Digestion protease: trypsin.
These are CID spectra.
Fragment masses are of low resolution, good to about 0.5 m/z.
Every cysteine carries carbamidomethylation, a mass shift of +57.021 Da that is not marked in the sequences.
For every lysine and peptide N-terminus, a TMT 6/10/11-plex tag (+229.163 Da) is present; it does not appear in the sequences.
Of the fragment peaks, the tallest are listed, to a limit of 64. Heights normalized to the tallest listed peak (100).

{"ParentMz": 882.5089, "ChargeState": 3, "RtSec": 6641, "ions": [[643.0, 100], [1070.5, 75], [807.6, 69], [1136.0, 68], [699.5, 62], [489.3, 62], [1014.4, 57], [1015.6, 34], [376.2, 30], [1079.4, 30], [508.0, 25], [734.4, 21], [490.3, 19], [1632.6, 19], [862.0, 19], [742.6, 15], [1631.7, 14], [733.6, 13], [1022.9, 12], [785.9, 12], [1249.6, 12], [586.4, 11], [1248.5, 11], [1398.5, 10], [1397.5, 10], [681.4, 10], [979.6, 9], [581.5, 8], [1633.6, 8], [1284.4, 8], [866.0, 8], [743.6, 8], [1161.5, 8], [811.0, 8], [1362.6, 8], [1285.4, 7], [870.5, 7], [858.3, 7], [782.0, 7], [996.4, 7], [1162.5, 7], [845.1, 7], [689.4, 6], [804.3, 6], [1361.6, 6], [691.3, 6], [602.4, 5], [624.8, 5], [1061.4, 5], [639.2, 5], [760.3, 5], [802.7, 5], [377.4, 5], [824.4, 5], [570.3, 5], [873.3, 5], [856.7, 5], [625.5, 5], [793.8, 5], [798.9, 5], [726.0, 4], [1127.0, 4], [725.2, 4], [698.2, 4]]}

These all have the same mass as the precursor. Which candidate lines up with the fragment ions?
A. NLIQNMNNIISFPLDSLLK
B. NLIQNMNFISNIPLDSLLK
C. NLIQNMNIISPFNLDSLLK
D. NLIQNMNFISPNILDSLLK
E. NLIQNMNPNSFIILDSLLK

The answer is A. Ion matches (b and y): 18 for A, 10 for B, 9 for C, 7 for D and 7 for E.

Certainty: 0.99
Annotated peaks:
643.0 → b9++
807.6 → b12-H2O++
1136.0 → b18++
699.5 → b10++
489.3 → y2
1014.4 → y7
376.2 → y1
1079.4 → b17++
508.0 → y7++
490.3 → y2 13C
742.6 → b11++
1631.7 → b12
733.6 → b11-H2O++
1022.9 → b16++
785.9 → y12-H2O++
586.4 → b8++
1248.5 → y9
1398.5 → b10 13C
1397.5 → b10
681.4 → y10++
581.5 → y8++
1284.4 → b9
1161.5 → y8
1285.4 → b9 13C
996.4 → y7-H2O
1162.5 → y8 13C
689.4 → y4
804.3 → y5
1361.6 → y10
602.4 → y3
624.8 → y9++
377.4 → y1 13C
570.3 → b3
698.2 → b4